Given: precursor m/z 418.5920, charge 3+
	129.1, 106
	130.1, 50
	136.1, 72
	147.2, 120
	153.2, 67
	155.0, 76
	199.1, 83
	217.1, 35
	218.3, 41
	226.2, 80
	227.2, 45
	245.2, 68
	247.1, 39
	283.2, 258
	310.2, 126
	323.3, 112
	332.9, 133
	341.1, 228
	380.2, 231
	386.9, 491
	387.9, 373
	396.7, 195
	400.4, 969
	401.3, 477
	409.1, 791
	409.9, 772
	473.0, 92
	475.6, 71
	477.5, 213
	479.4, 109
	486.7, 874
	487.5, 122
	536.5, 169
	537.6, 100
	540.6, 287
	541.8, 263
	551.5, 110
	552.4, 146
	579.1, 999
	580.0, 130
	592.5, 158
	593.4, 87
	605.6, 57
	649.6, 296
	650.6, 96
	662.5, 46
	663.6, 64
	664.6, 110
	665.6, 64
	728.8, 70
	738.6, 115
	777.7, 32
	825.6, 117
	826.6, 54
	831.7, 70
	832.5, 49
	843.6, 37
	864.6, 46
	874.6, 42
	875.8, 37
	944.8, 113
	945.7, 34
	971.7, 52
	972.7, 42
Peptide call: PGQPPKLLIYK
Chance of being right: 0.99
Competing matches: none in contention
Formula: C61H100N14O14 | Precursor mass error: -0.1 ppm | Cleavages seen: 10 of 10 | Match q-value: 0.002 | Measured neutral mass: 1252.754 Da
Ions assigned:
129.1,y1-H2O
136.1,immonium Y
147.2,y1
155.0,b2
283.2,b3
310.2,y2
380.2,b4
473.0,b9(2+)
477.5,b5 or y8-H2O(2+)
486.7,y8(2+)
536.5,y4
579.1,y10(2+)
605.6,b6
649.6,y5
650.6,y5 isotope
777.7,y6
831.7,b8
874.6,y7
944.8,b9
945.7,b9 isotope
971.7,y8

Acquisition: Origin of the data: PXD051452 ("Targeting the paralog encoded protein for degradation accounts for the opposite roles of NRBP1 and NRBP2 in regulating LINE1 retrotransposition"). Organism: Homo sapiens. Experimental condition: strain: MCF-7; material: cells; extract: immunoprecipitate, in-gel trypsin digest. Digest: trypsin. The fragment scans are low resolution (about ±0.5 m/z).